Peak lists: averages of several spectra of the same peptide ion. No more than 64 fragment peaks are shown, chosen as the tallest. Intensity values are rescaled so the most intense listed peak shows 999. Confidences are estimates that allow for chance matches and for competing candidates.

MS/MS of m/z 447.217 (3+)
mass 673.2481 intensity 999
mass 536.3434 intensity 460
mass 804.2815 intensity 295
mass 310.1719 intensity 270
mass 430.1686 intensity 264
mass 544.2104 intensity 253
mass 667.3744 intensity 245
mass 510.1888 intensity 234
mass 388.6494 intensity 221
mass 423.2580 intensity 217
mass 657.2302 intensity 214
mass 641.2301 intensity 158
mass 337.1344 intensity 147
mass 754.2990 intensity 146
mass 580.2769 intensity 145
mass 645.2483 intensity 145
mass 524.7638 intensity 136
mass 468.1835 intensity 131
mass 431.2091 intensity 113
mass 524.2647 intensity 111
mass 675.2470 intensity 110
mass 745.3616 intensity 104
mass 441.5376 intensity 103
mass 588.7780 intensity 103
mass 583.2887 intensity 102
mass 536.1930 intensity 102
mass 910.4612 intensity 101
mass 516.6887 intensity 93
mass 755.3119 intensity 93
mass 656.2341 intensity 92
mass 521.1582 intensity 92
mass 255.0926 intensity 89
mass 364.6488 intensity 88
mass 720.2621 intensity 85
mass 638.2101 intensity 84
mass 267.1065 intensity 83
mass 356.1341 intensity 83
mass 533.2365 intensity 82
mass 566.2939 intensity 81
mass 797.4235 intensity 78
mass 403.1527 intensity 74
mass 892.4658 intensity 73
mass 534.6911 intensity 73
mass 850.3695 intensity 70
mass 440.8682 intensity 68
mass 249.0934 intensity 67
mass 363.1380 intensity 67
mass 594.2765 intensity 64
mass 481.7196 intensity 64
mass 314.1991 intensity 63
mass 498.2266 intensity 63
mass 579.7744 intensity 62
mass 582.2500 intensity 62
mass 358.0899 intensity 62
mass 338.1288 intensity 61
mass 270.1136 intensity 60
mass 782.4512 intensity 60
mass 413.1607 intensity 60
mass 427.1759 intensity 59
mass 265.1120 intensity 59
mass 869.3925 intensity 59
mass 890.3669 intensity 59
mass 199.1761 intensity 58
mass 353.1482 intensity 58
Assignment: YEHNEMLLYK [0.99]
Modifications: none
Elemental formula: C61H90N14O18S
Matched intensity: 56%
Cleavages seen: 8 of 9
Order taken from the database: Y9-K10
Annotated peaks:
249.0934 → EH-H2O internal
265.1120 → a2+
267.1065 → EH internal
310.1719 → y2+
337.1344 → b5++
423.2580 → y3+
430.1686 → b3+
441.5376 → precursor-NH3+++
510.1888 → EHNE internal
524.2647 → y8++
524.7638 → y8++ 13C
536.3434 → y4+
544.2104 → b4+
579.7744 → y9-H2O++
580.2769 → y9-NH3++
588.7780 → y9++
645.2483 → a5+
656.2341 → b5-NH3+
667.3744 → y5+
673.2481 → b5+
804.2815 → b6+
892.4658 → y7-H2O+
910.4612 → y7+

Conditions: Species: Zea mays. MS2 fragmentation method: CID.